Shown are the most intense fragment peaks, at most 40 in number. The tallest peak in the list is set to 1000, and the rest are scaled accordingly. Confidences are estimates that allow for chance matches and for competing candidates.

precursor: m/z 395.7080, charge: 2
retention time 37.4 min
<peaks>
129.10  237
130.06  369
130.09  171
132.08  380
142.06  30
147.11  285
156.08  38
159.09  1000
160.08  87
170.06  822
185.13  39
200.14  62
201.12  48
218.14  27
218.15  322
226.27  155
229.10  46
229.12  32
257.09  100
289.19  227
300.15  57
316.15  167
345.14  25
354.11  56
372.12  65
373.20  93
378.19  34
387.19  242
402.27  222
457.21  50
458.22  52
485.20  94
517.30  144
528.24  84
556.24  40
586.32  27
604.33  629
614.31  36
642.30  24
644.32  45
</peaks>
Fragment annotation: 129.10 (y1-H2O), 130.09 (y1-NH3), 147.11 (y1), 159.09 (W immonium), 185.13 (int LA), 200.14 (y2-H2O), 201.12 (y2-NH3), 218.15 (y2), 229.12 (int DL), 289.19 (y3), 300.15 (int DLA), 316.15 (int SDL), 387.19 (prec-NH3 2+), 402.27 (y4), 517.30 (y5), 586.32 (y6-H2O), 604.33 (y6)
Hits: {"WSDLAAK": "near certain"}
PTMs: none; Elemental formula: C36H55N9O11; Monoisotopic mass: 789.4021 Da; Precursor mass error: -0.8 ppm; Intensity explained: 59%; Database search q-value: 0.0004; Source protein: methionine--tRNA ligase (CHLRE_02g087950v5, A0A2K3E124); Location: 571-577; Organism: Chlamydomonas reinhardtii

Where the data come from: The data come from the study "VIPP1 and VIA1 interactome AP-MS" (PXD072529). Species listed for the study: Synechocystis sp. PCC 6803 and Chlamydomonas reinhardtii. Conditions of this sample: extract: co-immunoprecipitation eluate, in-gel trypsin digest. Digestion protease: trypsin. Ions fragmented via HCD.